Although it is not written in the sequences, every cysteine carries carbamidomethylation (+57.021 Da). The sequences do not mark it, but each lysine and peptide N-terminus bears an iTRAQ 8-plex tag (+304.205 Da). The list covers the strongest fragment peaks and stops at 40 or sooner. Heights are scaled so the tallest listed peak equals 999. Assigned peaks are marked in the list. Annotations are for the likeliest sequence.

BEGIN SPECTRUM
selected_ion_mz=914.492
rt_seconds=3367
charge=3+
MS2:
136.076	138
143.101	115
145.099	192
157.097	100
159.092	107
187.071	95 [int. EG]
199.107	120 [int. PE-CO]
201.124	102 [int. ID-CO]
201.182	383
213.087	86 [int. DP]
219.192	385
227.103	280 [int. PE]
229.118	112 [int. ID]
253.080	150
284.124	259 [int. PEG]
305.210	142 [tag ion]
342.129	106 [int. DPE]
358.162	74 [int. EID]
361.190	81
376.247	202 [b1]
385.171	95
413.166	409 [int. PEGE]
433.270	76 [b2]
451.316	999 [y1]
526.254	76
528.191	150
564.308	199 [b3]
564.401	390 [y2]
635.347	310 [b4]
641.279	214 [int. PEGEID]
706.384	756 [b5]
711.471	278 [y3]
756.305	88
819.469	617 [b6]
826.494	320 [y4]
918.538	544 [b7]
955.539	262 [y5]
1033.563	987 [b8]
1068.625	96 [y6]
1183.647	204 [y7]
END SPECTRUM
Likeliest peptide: AGMAAIVDPEGEIDLEDFLK 0.99
Modifications: only the fixed ones
Calculated monoisotopic mass: 2740.4455 Da
Bonds covered: 15 of 19
Source protein: Very long-chain fatty acid transport protein (C7M84_002054, A0A3R7N7D9)
Residues: 557-576
Protein's organism: Penaeus vannamei
Residues whose order the peaks leave open: P9-I13

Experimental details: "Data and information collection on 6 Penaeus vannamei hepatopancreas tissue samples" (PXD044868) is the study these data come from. Taxon: Penaeus vannamei. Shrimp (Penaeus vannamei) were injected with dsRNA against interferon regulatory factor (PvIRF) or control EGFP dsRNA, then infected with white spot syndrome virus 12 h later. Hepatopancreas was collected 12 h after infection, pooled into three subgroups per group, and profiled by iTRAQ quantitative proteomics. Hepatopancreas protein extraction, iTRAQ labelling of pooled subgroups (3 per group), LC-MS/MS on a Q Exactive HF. Recorded for this sample: material: hepatopancreas; treatment: white spot syndrome virus infection; time: 12 h post infection. Protease: trypsin. Spectrometer: Q Exactive HF.